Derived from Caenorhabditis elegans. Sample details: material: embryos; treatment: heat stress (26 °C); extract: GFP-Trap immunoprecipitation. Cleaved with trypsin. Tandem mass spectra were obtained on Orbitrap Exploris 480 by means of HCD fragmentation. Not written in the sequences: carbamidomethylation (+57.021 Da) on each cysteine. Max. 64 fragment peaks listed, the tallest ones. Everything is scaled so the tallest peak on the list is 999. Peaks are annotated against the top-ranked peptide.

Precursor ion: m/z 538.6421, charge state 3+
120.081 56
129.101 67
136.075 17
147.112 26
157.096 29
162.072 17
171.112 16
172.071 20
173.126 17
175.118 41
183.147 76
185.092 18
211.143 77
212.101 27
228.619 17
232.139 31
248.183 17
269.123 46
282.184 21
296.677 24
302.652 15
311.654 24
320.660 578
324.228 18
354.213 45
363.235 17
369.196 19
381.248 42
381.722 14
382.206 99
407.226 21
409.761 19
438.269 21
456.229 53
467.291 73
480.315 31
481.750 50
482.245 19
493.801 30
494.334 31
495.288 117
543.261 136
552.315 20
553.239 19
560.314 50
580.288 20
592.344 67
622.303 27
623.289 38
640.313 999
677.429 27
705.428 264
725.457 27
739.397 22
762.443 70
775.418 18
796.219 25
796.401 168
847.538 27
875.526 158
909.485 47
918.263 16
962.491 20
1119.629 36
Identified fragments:
- 175.12: y1 +R
- 232.14: y2 +G
- 369.20: y3 +H
- 456.23: y4 +S
- 228.62: y4²⁺
- 543.26: y5 +S
- 640.31: y6 +P
- 320.66: y6²⁺
- 796.40: y8 +GV
- 909.49: y9 +I
- 1119.63: y11 +PL
- 560.31: y11²⁺
- 211.14: b2 +LP
- 382.21: b4 +NG
- 495.29: b5 +I
- 592.34: b6 +P
- 705.43: b7 +L
- 875.53: b9 +IG
- 622.30: y6-H2O
- 623.29: y6-NH3
- 311.65: y6-H2O²⁺
- 183.15: a2
- 354.21: a4
- 677.43: a7
- 847.54: a9
- 129.10: internal GV-CO
- 157.10: internal GV
- 171.11: internal GI
- 172.07: internal NG
- 185.09: internal PS
- 212.10: internal PN
- 269.12: internal PNG
- 324.23: internal IPL
- 381.25: internal GIPL
- 480.32: internal PLIGV
Putative peptide: LPNGIPLIGVPSSHGR
ID confidence: 98%
Could also be: none in contention
Mods: none
Chemical formula: C72H120N22O20
Monoisotopic mass: 1612.9049 Da
Precursor error: -0.3 ppm
Matched intensity: 82%
Precursor neutral mass: 1612.904 Da
Residues whose order the peaks leave open: L1-P2, N3-G4